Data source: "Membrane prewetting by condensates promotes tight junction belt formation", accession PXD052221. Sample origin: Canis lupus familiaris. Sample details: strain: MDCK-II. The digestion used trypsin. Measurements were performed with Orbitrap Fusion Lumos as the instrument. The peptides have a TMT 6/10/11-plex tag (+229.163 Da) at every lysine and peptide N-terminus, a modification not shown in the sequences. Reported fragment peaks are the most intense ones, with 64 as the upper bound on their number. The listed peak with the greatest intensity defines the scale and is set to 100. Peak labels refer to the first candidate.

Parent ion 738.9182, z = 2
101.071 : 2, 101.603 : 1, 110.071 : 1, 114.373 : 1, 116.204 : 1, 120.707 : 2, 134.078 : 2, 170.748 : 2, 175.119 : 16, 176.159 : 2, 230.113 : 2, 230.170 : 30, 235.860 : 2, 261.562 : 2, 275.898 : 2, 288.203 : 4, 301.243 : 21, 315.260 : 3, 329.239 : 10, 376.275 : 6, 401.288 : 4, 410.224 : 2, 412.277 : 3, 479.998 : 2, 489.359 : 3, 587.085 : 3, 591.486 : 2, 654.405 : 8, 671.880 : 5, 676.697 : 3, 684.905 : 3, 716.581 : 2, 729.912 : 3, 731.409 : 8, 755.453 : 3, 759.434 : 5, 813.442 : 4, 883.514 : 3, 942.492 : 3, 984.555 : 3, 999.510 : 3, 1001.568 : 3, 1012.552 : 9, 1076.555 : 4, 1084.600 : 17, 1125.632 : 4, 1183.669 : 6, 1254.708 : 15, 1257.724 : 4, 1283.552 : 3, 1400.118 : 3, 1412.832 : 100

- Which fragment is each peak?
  [(175.119, "y1"), (288.203, "y2"), (401.288, "y3"), (759.434, "y6"), (1001.568, "y8"), (329.239, "b1"), (1076.555, "b7"), (1084.600, "y9-CH4SO"), (412.277, "b2-CH4SO"), (654.405, "b4-CH4SO"), (755.453, "b5-CH4SO"), (883.514, "b6-CH4SO"), (1012.552, "b7-CH4SO"), (1125.632, "b8-CH4SO"), (301.243, "a1"), (729.912, "p-H2O²⁺"), (101.071, "immonium Q"), (230.170, "tag ion")]

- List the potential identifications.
  VM[Oxidation]LETQELLR
Posterior probability: 0.99
Other possibilities: n/a